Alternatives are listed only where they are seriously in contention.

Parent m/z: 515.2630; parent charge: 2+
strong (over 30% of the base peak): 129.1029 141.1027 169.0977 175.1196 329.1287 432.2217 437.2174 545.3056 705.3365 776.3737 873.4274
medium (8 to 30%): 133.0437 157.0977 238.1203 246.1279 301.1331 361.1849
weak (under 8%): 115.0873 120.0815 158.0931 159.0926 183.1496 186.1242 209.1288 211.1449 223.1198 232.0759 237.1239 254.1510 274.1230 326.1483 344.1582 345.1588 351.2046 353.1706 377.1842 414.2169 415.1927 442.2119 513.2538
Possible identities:
1. (carb)-IPAC(cam)IAGER - 99%
Modified residues: carbamylation on the N-terminus and carbamidomethylation on C4; Formula: C42H72N14O14S; Monoisotopic mass: 1028.5073 Da; Intensity explained: 93%
Assignments: 129.10 (a1), 133.04 (imm C(cam)), 141.10 (internal-PA-CO), 157.10 (b1), 158.09 (y1-NH3), 169.10 (internal-PA), 175.12 (y1), 232.08 (internal-AC(cam)), 246.13 (internal-C(cam)I-CO), 254.15 (b2), 274.12 (internal-C(cam)I), 329.13 (internal-PAC(cam)), 344.16 (y3-NH3), 345.16 (internal-AC(cam)I), 353.17 (y6++), 361.18 (y3), 415.19 (y4-NH3), 432.22 (y4), 437.22 (y8++), 442.21 (internal-PAC(cam)I), 513.25 (internal-PAC(cam)IA), 545.31 (y5), 705.34 (y6), 776.37 (y7), 873.43 (y8)

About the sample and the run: The sample was taken from Homo sapiens. Sample conditions: material: colon tissue; method: LC-MS/MS, Q Exactive HF. Protein cleavage by trypsin. The method of fragmentation was HCD.